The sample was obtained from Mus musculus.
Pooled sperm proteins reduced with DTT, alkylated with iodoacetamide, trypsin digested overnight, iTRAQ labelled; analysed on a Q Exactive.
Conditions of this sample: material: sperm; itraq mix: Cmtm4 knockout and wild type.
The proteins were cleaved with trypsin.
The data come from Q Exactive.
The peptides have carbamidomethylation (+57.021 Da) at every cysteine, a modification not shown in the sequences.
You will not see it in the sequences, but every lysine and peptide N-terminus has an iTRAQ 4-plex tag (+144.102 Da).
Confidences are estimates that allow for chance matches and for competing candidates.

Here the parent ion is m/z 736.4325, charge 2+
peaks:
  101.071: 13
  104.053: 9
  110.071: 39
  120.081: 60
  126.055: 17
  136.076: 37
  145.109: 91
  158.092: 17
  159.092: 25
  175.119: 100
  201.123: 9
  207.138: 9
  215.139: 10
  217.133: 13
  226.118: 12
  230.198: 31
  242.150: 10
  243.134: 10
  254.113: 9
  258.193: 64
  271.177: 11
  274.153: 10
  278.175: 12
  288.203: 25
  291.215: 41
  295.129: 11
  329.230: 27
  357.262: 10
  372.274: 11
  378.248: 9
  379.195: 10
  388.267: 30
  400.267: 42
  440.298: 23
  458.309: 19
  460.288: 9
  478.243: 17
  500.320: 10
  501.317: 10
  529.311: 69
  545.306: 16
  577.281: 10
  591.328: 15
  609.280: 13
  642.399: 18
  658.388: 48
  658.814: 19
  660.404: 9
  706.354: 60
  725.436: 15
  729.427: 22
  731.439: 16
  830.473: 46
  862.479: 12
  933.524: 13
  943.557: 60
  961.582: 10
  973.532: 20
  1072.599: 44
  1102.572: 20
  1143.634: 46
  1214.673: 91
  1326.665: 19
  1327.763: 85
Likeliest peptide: LAAELTALGALER
Confidence in the match: confident
Mods: only the fixed ones
Elemental formula: C62[13C]3H114N17[15N]O20
Theoretical neutral mass: 1470.8528 Da
Error: -1.6 ppm
Intensity explained: 52%
Cleavages seen: 9 of 12
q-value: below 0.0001
Protein match: Family with sequence similarity 98, member C (Fam98c, E9PYD1)
Position in protein: 38-50
Species: Mus musculus
Observed mass: 1470.850 Da
Fragment annotation: 145.109 [cleaved tag]; 158.092 [y1-NH3]; 175.119 [y1]; 215.139 [internal LT]; 230.198 [a1]; 242.150 [internal ALG]; 243.134 [internal EL]; 258.193 [b1]; 329.230 [b2]; 372.274 [a3]; 400.267 [b3]; 501.317 [a4]; 529.311 [b4]; 545.306 [y5]; 642.399 [b5]; 658.388 [y6]; 725.436 [b6-H2O]; 729.427 [y7]; 830.473 [y8]; 943.557 [y9]; 1072.599 [y10]; 1143.634 [y11]; 1214.673 [y12]